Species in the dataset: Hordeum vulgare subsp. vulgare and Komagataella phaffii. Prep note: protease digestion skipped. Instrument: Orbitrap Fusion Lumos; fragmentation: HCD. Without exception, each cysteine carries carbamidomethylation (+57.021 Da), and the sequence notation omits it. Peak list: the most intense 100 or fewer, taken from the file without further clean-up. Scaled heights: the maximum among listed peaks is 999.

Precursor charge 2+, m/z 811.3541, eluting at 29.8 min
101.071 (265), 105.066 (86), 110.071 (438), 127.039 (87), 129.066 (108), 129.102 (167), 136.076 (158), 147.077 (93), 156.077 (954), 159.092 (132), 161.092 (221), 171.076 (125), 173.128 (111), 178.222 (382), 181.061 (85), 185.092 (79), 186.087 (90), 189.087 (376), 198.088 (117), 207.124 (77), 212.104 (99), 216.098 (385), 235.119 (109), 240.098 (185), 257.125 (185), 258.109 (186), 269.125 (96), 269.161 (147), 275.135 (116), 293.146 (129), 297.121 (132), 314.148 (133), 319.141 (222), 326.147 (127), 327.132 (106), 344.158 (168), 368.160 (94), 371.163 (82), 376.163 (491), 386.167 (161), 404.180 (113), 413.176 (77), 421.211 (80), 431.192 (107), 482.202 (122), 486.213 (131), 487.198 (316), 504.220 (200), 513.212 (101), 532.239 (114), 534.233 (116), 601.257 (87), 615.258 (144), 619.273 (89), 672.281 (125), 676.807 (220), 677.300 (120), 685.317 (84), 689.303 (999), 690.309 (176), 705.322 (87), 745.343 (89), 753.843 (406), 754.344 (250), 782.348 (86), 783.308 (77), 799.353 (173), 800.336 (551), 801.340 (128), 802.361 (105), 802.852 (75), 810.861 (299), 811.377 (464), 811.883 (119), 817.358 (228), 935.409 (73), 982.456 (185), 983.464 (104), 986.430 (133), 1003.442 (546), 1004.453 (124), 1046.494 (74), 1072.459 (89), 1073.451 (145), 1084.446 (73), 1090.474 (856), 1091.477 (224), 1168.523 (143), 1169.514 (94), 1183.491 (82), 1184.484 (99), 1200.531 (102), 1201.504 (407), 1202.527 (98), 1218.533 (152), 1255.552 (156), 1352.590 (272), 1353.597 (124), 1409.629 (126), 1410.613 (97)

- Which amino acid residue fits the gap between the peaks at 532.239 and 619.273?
  Delta = 87.034; match: serine (S) (residue mass 87.032).

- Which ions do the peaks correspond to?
  imm(Q) (101.071), imm(H) (110.071), imm(Y) (136.076), y_1 (156.077), imm(W) (159.092), a_2 (161.092), b_2-H2O (171.076), internal QG (186.087), b_2 (189.087), internal SQ-H2O (198.088), internal SQ (216.098), internal QQ (257.125), b_3-H2O (258.109), internal QGQ (314.148), y_2 (319.141), internal SQQ-H2O (326.147), internal SQQ (344.158), y_3 (376.163), b_4-H2O (386.167), b_4 (404.180), internal SSQQ (431.192), y_4-H2O (486.213), y_4-NH3 (487.198), y_4 (504.220), b_5 (532.239), b_6-H2O (601.257), y_5-NH3 (615.258), b_6 (619.273), y_6-NH3 (672.281), y_6 (689.303), y_6 isotope (690.309), y_7-NH3 (800.336), y_7-NH3 isotope (801.340), precursor-H2O++ (802.361), precursor-NH3++ (802.852), y_7 (817.358), y_8 (1003.442), y_8 isotope (1004.453), y_9-H2O (1072.459), y_9-NH3 (1073.451), y_9 (1090.474), y_9 isotope (1091.477), y_10-H2O (1200.531), y_10-NH3 (1201.504), y_10 (1218.533)

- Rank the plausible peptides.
  1. TSSQQSWQGQQGYH, probability 0.99

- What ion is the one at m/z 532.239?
  It is b_5 at m/z 532.239: the first 5 residues (TSSQQ), charge 1+.

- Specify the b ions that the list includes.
  b2, b4, b5 and b6.

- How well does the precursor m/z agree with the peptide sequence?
  A theoretical m/z of 811.3531 puts the error at +1.2 ppm.